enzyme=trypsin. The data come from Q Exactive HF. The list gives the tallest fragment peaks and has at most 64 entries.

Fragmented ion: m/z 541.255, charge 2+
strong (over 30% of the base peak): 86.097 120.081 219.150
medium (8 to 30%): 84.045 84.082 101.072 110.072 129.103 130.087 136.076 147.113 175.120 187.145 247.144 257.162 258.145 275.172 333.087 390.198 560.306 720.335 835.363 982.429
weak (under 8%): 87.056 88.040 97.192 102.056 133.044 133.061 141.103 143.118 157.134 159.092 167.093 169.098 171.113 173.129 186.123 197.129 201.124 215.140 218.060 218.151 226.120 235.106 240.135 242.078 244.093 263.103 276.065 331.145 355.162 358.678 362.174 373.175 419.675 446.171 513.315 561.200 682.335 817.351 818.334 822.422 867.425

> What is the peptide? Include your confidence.
VFDC[Carbamidomethyl]GLDQK (0.99)

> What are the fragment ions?
84.045,imm Q-NH3
84.082,imm K-NH3
86.097,imm L/I
88.040,imm D
101.072,imm Q
120.081,imm F
129.103,y1-H2O+
130.087,y1-NH3+
133.044,imm C(cam)
143.118,GL-CO internal
147.113,y1+
171.113,GL internal
218.060,C[Carbamidomethyl]G internal
219.150,a2+
235.106,FD-CO internal
244.093,DQ internal
247.144,b2+
257.162,y2-H2O+
258.145,y2-NH3+
263.103,FD internal
275.172,y2+
276.065,DC[Carbamidomethyl] internal
331.145,C[Carbamidomethyl]GL internal
333.087,DC[Carbamidomethyl]G internal
362.174,b3+
373.175,y3-NH3+
390.198,y3+
446.171,DC[Carbamidomethyl]GL internal
560.306,y5+
720.335,y6+
817.351,y7-H2O+
818.334,y7-NH3+
835.363,y7+
982.429,y8+

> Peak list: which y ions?
y1, y2, y3, y5, y6, y7 and y8.

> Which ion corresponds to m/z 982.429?
mz=982.429; ion=y8+; description=the last 8 residues (FDCGLDQK), charge 1+

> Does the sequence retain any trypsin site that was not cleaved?
Count: 0.

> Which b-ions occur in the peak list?
b2 and b3.